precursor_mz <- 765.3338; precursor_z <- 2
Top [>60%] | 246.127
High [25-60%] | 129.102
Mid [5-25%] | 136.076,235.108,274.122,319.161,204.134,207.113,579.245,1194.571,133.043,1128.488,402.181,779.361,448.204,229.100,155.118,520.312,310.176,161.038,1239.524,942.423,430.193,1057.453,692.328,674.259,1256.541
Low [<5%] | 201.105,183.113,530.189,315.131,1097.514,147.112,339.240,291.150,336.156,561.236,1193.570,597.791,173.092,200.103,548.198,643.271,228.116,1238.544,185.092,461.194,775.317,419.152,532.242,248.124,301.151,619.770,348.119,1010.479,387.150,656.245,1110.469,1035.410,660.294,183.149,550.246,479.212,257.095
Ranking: {"C[+57.0215]IQAN[+0.9840]YSLMEN[+0.9840]GK": "confident, 99%"}
Mods: carbamidomethylation on C1, deamidation on N5 and deamidation on N11
Formula: C63H100N16O24S2
Theoretical neutral mass: 1528.6538 Da
Precursor error: -0.5 ppm
Matched intensity: 66%
Protein match: Apolipoprotein D (APOD, P05090)
Neutral mass: 1528.653 Da
Stretches of unproven order: C1-I2
Assignments: 147.112 [y1 +K], 204.134 [y2 +G], 319.161 [y3 +N[+0.9840]], 448.204 [y4 +E], 579.245 [y5 +M], 692.328 [y6 +L], 779.361 [y7 +S], 942.423 [y8 +Y], 1057.453 [y9 +N[+0.9840]], 1128.488 [y10 +A], 1256.541 [y11 +Q], 274.122 [b2 +C[+57.0215]I], 402.181 [b3 +Q], 129.102 [y1-18], 301.151 [y3-18], 430.193 [y4-18], 561.236 [y5-18], 1110.469 [y10-18], 1238.544 [y11-18], 1239.524 [y11-17], 619.770 [y11-18^2+], 133.043 [a1], 246.127 [a2], 200.103 [int(QA)], 315.131 [int(QAN[+0.9840])], 479.212 [int(N[+0.9840]YSL)], 136.076 [imm. Y]

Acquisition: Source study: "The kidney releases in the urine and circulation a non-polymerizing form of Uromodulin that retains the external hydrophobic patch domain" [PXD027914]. Origin (species): Homo sapiens. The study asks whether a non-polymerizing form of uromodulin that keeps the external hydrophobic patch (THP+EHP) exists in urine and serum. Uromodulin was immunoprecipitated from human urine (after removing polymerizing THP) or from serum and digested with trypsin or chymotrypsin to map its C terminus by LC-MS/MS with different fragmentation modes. The digestion used trypsin. For these spectra the fragmentation method was HCD.